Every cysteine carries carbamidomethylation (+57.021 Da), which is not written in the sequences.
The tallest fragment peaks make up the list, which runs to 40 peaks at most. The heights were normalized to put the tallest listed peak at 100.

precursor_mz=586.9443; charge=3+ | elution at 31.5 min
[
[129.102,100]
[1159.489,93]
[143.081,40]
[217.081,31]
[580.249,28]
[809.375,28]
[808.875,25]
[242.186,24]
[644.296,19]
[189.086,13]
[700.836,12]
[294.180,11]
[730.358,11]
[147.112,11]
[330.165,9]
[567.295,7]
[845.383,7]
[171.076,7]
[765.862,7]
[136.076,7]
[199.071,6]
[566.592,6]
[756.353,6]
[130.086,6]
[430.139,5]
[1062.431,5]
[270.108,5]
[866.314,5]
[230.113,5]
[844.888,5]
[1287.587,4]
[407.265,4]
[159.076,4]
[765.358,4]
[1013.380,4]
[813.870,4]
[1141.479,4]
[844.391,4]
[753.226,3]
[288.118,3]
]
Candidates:
  AASELKPGCDYCLFK - 99%
Molecular formula: C77H119N19O24S2 | Calculated monoisotopic mass: 1757.8117 Da | Mass error: -0.3 ppm | Matched intensity: 95% | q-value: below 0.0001 | Species: Nezara viridula | Observed mass: 1757.811 Da
Interpreted peaks: 129.102 y1-H2O+, 1159.489 y9+, 143.081 b2+, 217.081 internal SE, 580.249 y9++, 809.375 y13++ isotope, 808.875 y13++, 242.186 internal LK, 644.296 y10++, 189.086 internal SE-CO, 700.836 y11++, 294.180 y2+, 730.358 y5+, 147.112 y1+, 330.165 internal SEL, 567.295 y4+, 845.383 y6+, 765.862 y12++ isotope, 136.076 immonium Y, 199.071 internal SE-H2O, 756.353 y12-H2O++, 130.086 y1-NH3+, 430.139 internal PGCD, 1062.431 y8+, 270.108 internal ASE-H2O, 230.113 b3+, 844.888 y14++ isotope, 1287.587 y10+, 407.265 y3+, 159.076 internal AS, 765.358 y12++, 1141.479 y9-H2O+, 844.391 y14++, 288.118 internal ASE

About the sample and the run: Sample organism: Nezara viridula. Conditions of this sample: material: salivary glands; sex and stage: mature female; extract: soluble protein extract, trypsin digest. Protease used: trypsin. For these measurements the instrument was Q Exactive Plus.